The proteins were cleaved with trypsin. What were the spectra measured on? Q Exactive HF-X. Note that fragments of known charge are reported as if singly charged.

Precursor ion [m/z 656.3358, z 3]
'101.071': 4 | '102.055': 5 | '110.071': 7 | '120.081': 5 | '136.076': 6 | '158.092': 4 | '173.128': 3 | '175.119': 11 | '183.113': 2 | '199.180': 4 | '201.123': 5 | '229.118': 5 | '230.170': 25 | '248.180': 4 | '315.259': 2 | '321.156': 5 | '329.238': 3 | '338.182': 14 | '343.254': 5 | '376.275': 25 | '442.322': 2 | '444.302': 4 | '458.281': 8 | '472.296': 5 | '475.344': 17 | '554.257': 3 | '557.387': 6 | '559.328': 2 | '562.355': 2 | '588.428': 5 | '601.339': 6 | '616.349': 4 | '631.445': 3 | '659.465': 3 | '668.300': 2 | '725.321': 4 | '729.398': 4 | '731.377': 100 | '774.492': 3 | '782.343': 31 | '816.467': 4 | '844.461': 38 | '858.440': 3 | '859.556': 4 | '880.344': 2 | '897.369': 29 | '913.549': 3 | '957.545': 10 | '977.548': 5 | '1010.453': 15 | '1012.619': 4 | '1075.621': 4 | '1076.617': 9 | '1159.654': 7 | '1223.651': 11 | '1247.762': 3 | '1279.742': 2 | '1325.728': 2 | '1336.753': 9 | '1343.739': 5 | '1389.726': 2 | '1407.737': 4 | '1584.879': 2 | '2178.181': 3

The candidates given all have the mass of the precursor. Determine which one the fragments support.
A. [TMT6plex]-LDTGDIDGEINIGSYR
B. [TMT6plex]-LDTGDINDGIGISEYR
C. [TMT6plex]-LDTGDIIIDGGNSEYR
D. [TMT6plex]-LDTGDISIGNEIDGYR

C = [TMT6plex]-LDTGDIIIDGGNSEYR. Matched b and y ions per candidate: 8 for A, 9 for B, 15 for C and 8 for D.

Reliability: 99%
Ions assigned: 102.055 (imm. E); 136.076 (imm. Y); 158.092 (y(1)-17); 175.119 (y(1)); 201.123 (internal-DI-28); 229.118 (internal-DI); 230.170 (intact tag); 315.259 (a(1)); 321.156 (y(2)-17); 338.182 (y(2)); 343.254 (b(1)); 458.281 (b(2)); 554.257 (y(4)); 559.328 (b(3)); 616.349 (b(4)); 668.300 (y(5)); 725.321 (y(6)); 731.377 (b(5)); 782.343 (y(7)); 816.467 (a(6)); 844.461 (b(6)); 880.344 (y(8)-17); 897.369 (y(8)); 957.545 (b(7)); 1010.453 (y(9))